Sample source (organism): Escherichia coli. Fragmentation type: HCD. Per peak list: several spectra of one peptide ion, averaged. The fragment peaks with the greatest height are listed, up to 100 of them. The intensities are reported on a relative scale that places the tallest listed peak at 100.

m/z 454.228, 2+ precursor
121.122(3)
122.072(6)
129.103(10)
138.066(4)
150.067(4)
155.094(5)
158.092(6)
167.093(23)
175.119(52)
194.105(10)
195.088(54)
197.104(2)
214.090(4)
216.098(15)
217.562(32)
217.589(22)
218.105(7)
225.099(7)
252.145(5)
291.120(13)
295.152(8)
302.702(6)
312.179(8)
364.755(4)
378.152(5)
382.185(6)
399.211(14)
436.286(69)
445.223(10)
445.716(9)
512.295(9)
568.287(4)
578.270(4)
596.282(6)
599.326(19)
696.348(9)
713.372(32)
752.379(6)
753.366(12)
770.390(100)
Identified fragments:
175.12,y1
312.18,y2
399.21,y3
512.30,y4
599.33,y5
713.37,y6
770.39,y7
195.09,b2
596.28,b6
158.09,y1-NH3
295.15,y2-NH3
382.19,y3-NH3
696.35,y6-NH3
752.38,y7-H2O
753.37,y7-NH3
291.12,b3-H2O
378.15,b4-H2O
578.27,b6-H2O
167.09,a2
568.29,a6
445.22,precursor-H2O^2
445.72,precursor-NH3^2
197.10,SH-CO internal
225.10,SH internal
ID: HGNSLSHR
Estimated confidence: 0.99
Chemical formula: C36H58N16O12; Calculated mass: 906.4420 Da; Share of listed intensity explained: 67%; Species: Escherichia coli; Order not fixed by the main ion series: none